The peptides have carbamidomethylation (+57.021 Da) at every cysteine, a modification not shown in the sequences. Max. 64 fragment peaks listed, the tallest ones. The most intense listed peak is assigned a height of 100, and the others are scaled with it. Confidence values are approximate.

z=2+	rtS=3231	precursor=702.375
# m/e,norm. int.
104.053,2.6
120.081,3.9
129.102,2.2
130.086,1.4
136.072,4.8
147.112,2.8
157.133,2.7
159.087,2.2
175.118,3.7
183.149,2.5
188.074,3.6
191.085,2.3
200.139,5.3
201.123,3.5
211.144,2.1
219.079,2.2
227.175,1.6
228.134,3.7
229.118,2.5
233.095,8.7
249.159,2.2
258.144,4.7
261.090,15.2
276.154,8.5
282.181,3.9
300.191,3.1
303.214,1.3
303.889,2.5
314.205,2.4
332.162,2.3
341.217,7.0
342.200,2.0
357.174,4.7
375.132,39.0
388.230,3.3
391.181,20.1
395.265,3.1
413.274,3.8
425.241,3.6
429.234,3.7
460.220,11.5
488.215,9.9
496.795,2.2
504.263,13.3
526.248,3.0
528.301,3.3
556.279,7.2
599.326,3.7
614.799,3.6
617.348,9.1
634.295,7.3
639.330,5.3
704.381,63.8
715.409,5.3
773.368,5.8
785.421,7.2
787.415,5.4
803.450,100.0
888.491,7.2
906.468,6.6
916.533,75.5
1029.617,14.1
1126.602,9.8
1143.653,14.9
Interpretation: MENLIVSLIDEK, probability 0.99
Elemental formula: C61H106N14O21S
Cleavages seen: 10 of 11
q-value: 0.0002
Protein: Nitroreductase domain-containing protein (PPAR00522_LOCUS21423, A0A7S0VSV4)
Protein positions: 150-161
Observed mass: 1402.735 Da
Order not shown by the fragments: M1-E2
What each peak is: 104.053 [immonium M] | 129.102 [y(1)-H2O] | 130.086 [y(1)-NH3] | 147.112 [y(1)] | 200.139 [int. NL-CO] | 201.123 [int. SL] | 227.175 [int. LI] | 228.134 [int. NL] | 229.118 [int. ID] | 233.095 [a(2)] | 258.144 [y(2)-H2O] | 261.090 [b(2)] | 276.154 [y(2)] | 282.181 [int. IVS-H2O] | 300.191 [int. IVS] | 314.205 [int. SLI] | 341.217 [int. NLI] | 342.200 [int. LID] | 357.174 [int. ENL] | 375.132 [b(3)] | 391.181 [y(3)] | 413.274 [int. LIVS] | 429.234 [int. SLID] | 460.220 [a(4)] | 488.215 [b(4)] | 504.263 [y(4)] | 617.348 [y(5)] | 704.381 [y(6)] | 803.450 [y(7)] | 916.533 [y(8)] | 1029.617 [y(9)] | 1143.653 [y(10)]

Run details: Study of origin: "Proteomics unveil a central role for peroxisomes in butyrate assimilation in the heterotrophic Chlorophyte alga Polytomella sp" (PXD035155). Organism of origin: Polytomella sp. SAG 198.80. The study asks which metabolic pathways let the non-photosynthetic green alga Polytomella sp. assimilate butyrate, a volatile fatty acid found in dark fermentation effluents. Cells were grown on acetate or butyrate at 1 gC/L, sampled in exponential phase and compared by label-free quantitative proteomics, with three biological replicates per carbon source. Conditions of this sample: strain: SAG 198.80; material: cells; medium: HAP medium with acetate (1 gC/L); time: exponential growth phase. Proteolytic enzyme: trypsin. Tandem mass spectra were obtained on Q Exactive HF.